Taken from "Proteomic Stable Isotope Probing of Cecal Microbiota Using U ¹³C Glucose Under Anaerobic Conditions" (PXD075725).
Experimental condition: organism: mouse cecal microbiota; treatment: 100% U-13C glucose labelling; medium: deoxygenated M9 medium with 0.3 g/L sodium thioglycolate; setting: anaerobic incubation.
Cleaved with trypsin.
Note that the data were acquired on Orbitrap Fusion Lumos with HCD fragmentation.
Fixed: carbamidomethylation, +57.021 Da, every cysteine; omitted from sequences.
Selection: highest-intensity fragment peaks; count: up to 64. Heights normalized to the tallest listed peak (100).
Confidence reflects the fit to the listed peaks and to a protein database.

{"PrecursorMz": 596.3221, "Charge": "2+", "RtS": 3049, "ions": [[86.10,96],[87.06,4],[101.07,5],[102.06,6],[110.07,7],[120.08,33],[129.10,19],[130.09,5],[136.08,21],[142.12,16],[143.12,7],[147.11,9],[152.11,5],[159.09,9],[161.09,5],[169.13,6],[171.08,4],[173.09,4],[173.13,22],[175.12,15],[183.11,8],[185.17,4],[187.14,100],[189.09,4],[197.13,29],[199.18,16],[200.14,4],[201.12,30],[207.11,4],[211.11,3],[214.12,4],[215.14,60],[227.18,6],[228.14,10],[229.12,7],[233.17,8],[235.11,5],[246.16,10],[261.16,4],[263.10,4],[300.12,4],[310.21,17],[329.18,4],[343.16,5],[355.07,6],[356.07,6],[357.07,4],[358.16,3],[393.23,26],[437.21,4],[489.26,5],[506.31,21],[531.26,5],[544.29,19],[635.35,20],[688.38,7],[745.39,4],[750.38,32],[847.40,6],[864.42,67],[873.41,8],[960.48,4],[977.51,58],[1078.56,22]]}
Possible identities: {"ITLNDEIFAR": 0.99}
PTMs: none | Formula: C53H86N14O17 | Calculated mass: 1190.6295 Da | Precursor error: +0.1 ppm | Matched intensity: 69% | Bonds covered: 9 of 9 | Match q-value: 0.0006 | Measured neutral mass: 1190.630 Da | Order not fixed by the main ion series: none
Identified fragments: imm L/I 86.10, imm N 87.06, imm E 102.06, imm F 120.08, y1 175.12, a2 187.14, b2-H2O 197.13, int LN-CO 200.14, b2 215.14, int LN 228.14, int IF-CO 233.17, y2 246.16, int IF 261.16, b3-H2O 310.21, int TLN 329.18, int LND 343.16, int DEI 358.16, y3 393.23, y8++ 489.26, y4 506.31, y5 635.35, y6 750.38, y7-NH3 847.40, y7 864.42, y8-NH3 960.48, y8 977.51, y9 1078.56